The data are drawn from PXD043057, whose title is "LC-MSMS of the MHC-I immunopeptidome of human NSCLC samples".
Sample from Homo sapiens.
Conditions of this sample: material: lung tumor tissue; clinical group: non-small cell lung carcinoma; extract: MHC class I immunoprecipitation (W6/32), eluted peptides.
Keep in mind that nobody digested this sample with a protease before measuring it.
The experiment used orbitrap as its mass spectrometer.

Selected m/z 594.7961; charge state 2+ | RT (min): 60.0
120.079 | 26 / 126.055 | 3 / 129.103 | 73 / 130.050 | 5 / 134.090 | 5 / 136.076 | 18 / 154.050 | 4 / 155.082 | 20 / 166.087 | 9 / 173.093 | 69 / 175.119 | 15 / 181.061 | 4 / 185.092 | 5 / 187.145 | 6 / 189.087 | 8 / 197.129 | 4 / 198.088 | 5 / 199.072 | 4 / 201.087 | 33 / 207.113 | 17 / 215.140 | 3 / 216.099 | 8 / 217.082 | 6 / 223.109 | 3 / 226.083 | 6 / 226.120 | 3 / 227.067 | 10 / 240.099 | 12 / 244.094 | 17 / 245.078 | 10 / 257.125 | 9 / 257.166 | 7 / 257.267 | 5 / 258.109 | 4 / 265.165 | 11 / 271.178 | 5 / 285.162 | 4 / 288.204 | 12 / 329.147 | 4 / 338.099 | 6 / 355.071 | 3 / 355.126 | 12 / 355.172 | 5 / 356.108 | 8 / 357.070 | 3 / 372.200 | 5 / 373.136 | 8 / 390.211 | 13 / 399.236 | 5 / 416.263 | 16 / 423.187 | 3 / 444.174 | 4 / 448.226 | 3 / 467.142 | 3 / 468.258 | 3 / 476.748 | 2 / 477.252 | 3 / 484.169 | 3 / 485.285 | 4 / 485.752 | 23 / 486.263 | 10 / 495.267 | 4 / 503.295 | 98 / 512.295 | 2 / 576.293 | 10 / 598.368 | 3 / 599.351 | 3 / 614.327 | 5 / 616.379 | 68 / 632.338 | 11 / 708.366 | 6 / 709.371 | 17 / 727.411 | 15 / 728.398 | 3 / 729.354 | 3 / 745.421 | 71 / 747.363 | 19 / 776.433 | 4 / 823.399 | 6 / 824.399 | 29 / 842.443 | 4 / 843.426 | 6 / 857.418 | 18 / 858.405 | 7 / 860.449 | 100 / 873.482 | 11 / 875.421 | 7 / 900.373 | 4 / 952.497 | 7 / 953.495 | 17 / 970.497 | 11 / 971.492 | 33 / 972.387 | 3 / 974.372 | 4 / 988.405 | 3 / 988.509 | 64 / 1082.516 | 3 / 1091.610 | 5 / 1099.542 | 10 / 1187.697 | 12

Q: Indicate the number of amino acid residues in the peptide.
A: The peptide has 10 residues.

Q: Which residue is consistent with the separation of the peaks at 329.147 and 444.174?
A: The residue mass of aspartate (D) is 115.027, which matches the gap of 115.027.

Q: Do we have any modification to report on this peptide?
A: None to report.

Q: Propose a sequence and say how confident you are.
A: AEQDELSQRL
P(correct): 0.99

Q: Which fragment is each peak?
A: 173.093 is a2; 198.088 is internal-SQ-H2O; 201.087 is b2; 216.099 is internal-SQ; 217.082 is internal-DE-CO; 227.067 is internal-DE-H2O; 240.099 is internal-EQ-H2O; 244.094 is internal-QD; 245.078 is internal-DE; 258.109 is internal-EQ; 271.178 is y2-NH3; 288.204 is y2; 329.147 is b3; 355.126 is internal-EQD-H2O; 372.200 is internal-SQR; 373.136 is internal-EQD; 399.236 is y3-NH3; 416.263 is y3; 444.174 is b4; 485.285 is y4-H2O; 485.752 is y8-H2O 2+; 486.263 is y4-NH3; 503.295 is y4; 598.368 is y5-H2O; 599.351 is y5-NH3; 616.379 is y5; 727.411 is y6-H2O; 728.398 is y6-NH3; 745.421 is y6; 842.443 is y7-H2O; 843.426 is y7-NH3; 860.449 is y7; 970.497 is y8-H2O; 988.509 is y8; 1099.542 is y9-H2O

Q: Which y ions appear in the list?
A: y2, y3, y4, y5, y6, y7 and y8.

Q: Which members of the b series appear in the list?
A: b2, b3 and b4.